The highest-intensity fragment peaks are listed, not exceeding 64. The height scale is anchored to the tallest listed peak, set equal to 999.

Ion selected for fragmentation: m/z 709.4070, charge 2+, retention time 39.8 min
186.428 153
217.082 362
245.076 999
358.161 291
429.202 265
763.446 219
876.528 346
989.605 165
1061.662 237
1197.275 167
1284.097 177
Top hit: DEIAILFNNLKK - fairly confident, 90%
Mods: none
Elemental formula: C65H108N16O19
Theoretical neutral mass: 1416.7977 Da
Precursor error: +1.3 ppm
Matched intensity: 78%
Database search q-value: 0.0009
Neutral mass: 1416.799 Da
Order taken from the database: D1-E2, F7-K12
Annotation: b2 245.08 | a2 217.08 | y7 876.53 | b3 358.16 | b4 429.20 | y6 763.45 | y8 989.61

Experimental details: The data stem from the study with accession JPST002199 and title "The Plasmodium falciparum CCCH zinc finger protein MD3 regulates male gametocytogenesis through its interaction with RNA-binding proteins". Sample conditions: organism: Plasmodium falciparum. Protein digestion was performed with trypsin. The technique used to fragment the peptides was HCD.